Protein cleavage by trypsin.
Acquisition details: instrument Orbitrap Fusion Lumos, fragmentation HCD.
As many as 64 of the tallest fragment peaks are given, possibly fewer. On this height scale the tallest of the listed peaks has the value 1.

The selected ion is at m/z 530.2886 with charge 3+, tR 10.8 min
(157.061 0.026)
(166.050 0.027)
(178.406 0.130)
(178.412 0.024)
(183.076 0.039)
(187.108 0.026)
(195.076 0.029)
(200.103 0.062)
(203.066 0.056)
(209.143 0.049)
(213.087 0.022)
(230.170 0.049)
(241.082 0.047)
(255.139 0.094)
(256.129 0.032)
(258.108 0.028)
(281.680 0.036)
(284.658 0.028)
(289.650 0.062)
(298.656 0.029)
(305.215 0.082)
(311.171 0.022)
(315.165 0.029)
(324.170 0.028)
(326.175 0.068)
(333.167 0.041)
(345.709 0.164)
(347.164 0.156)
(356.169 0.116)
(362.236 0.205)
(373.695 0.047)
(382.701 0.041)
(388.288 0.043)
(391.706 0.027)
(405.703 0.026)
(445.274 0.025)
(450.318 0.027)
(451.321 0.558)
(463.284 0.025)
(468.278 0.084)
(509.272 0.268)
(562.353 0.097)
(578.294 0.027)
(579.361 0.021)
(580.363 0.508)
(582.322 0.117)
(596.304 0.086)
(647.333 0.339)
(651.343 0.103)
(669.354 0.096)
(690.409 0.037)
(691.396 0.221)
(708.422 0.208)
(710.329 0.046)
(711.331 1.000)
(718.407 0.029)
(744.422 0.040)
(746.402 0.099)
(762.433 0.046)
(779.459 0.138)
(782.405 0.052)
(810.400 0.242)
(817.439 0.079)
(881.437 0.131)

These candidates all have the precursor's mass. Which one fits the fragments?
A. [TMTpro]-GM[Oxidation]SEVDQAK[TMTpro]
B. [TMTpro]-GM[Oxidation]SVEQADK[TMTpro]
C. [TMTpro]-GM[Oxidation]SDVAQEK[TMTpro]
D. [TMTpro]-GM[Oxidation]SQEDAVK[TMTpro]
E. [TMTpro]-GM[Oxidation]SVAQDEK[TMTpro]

Choice C ([TMTpro]-GM[Oxidation]SDVAQEK[TMTpro]). Matched b and y ions: 4 for A, 4 for B, 10 for C, 4 for D and 5 for E.

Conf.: 0.99
Annotated peaks: 711.331 [b4], 451.321 [y1], 580.363 [y2], 647.333 [b4-CH4SO], 509.272 [b2], 810.400 [b5], 691.396 [y3-NH3], 708.422 [y3], 362.236 [b1], 345.709 [y3-H2O++], 779.459 [y4], 881.437 [b6], 746.402 [b5-CH4SO], 562.353 [y2-H2O], 596.304 [b3], 305.215 [tag ion], 817.439 [b6-CH4SO], 200.103 [int(AQ)], 203.066 [int(SD)], 782.405 [a5], 762.433 [y4-NH3], 690.409 [y3-H2O], 281.680 [y2-H2O++], 258.108 [int(QE)], 578.294 [b3-H2O], 445.274 [b2-CH4SO]